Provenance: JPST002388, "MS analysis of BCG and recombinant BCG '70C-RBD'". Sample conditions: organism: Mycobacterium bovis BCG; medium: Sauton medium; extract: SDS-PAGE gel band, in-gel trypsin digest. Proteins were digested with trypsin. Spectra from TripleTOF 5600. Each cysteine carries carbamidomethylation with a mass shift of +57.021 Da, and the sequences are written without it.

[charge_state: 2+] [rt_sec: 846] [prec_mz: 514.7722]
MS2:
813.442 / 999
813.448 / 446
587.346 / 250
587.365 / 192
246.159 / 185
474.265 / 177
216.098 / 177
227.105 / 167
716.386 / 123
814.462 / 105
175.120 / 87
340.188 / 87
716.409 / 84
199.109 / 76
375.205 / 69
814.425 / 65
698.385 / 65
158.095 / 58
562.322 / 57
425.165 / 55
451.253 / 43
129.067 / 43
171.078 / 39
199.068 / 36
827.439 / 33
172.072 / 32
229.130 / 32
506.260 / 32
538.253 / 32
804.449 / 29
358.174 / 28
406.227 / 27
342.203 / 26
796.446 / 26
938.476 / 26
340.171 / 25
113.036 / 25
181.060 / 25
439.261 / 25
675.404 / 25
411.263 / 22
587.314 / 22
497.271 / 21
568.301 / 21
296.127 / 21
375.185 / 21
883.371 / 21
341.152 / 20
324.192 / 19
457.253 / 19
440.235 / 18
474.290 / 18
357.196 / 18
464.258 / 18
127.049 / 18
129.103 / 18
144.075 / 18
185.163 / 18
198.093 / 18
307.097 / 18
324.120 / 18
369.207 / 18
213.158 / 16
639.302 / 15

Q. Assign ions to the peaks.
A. 175.120 y1, 246.159 y2, 375.205 y3, 474.265 y4, 587.346 y5, 716.386 y6, 813.448 y7, 216.098 b2, 158.095 y1-NH3, 229.130 y2-NH3, 358.174 y3-NH3, 698.385 y6-H2O, 199.068 b2-NH3, 296.127 b3-NH3, 425.165 b4-NH3, 538.253 b5-NH3, 506.260 p-NH3(2+), 199.109 int(PE-CO), 213.158 int(LV), 227.105 int(PE), 324.192 int(ELV-H2O), 340.188 int(PEL), 342.203 int(ELV), 568.301 int(PELVE)

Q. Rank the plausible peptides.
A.
#1 TNPELVEAR	near certain

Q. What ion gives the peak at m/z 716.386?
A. m/z 716.386 is due to y6, that is, the last 6 residues (ELVEAR), charge 1+.

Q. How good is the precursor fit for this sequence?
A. Since the calculated m/z is 514.7722, the error works out to 0.0 ppm.